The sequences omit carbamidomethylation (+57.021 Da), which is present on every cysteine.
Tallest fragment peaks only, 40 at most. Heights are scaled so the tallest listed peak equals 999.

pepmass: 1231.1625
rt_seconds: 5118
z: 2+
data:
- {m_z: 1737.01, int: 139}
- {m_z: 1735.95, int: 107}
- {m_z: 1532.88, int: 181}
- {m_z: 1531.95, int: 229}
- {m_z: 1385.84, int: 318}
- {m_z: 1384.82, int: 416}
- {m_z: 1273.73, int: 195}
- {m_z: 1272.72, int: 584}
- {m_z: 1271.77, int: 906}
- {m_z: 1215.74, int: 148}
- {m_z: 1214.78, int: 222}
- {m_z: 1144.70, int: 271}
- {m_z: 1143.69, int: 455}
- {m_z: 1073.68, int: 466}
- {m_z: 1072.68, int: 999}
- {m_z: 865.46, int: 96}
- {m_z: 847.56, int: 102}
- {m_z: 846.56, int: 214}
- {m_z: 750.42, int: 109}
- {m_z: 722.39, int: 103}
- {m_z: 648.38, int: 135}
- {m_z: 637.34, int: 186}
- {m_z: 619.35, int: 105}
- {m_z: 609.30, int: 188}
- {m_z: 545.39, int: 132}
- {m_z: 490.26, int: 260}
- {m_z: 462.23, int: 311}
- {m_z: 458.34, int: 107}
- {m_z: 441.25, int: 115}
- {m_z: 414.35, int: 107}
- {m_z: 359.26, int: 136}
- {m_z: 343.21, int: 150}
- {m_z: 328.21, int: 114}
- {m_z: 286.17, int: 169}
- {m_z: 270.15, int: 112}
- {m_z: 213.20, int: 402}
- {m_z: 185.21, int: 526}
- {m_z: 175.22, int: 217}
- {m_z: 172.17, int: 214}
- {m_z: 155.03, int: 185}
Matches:
1. LVLDPGMGFFLGAAPETSLSVLAR	99%
Theoretical neutral mass: 2460.3087 Da
Error: +0.7 ppm
Explained intensity: 73%
Cleavages seen: 14 of 23
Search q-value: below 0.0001
Protein match: Dihydropteroate synthase (sul2, F2WK63)
Position in protein: 171-194
Species: Escherichia coli
Precursor neutral mass: 2460.310 Da
Order not shown by the fragments: L1-V2, L3-D4, P5-M7, G8-F9, P15-E16, T17-L19, L22-A23
Explained peaks:
- 175.22: y1
- 185.21: a2
- 213.20: b2
- 359.26: y3
- 441.25: b4
- 458.34: y4
- 545.39: y5
- 846.56: y8
- 847.56: y8+i
- 1072.68: y10
- 1073.68: y10+i
- 1143.69: y11
- 1144.70: y11+i
- 1214.78: y12
- 1215.74: y12+i
- 1271.77: y13
- 1272.72: y13+i
- 1384.82: y14
- 1385.84: y14+i
- 1531.95: y15
- 1532.88: y15+i
- 1735.95: y17
- 1737.01: y17+i

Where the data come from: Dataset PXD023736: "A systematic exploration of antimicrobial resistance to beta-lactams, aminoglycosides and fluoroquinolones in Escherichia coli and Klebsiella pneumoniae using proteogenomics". The sample material stems from Escherichia coli. Overnight Mueller-Hinton II broth cultures pelleted; lysis in deoxycholate buffer with heat and sonication, reduction, alkylation, acetone precipitation, trypsin digestion; nano-LC C18 90-min gradient, Orbitrap Fusion Lumos DDA, HCD with ion trap MS/MS. Sample details: material: cell pellet; medium: Mueller-Hinton II broth; time: overnight culture. Digestion was done with trypsin. For these measurements the instrument was Orbitrap Fusion Lumos and fragmentation was done by HCD. Low-resolution MS/MS; allow 0.5 m/z on fragment masses.